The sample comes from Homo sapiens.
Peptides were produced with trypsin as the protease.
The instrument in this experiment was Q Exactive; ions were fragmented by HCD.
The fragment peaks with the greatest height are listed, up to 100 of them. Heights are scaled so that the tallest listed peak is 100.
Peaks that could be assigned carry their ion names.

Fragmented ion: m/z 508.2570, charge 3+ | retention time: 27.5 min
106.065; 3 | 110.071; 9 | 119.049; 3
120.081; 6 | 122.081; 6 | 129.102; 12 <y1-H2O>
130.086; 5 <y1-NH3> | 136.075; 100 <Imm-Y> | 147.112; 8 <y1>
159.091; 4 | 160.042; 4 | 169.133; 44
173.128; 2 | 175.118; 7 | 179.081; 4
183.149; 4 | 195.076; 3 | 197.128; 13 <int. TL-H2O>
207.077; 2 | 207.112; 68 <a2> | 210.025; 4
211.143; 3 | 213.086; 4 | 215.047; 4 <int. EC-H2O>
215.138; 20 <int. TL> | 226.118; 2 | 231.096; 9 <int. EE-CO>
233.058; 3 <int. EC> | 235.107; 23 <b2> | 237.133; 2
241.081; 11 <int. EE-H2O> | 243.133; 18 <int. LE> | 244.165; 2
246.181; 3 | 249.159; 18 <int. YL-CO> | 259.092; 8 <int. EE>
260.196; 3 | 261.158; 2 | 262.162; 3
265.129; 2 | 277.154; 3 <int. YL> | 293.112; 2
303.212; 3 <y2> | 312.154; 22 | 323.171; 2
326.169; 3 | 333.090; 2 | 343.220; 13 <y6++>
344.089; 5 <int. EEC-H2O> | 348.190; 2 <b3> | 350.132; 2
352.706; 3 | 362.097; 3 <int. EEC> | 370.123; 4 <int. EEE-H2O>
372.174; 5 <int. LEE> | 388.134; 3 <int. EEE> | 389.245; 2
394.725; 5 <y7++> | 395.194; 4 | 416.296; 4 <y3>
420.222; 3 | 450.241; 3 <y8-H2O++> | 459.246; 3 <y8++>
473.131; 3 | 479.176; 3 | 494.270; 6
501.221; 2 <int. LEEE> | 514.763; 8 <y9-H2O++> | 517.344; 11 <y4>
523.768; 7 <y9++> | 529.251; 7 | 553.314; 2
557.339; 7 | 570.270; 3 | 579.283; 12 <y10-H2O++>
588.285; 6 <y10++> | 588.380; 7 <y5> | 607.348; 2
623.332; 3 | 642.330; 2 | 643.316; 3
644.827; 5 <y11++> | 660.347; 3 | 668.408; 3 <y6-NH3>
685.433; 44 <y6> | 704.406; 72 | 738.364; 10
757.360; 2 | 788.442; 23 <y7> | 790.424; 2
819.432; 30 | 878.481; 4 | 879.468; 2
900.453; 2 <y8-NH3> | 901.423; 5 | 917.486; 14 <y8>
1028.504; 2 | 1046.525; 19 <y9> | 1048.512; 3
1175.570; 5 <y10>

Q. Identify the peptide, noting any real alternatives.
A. AYLEEECPATLRK, probability 0.99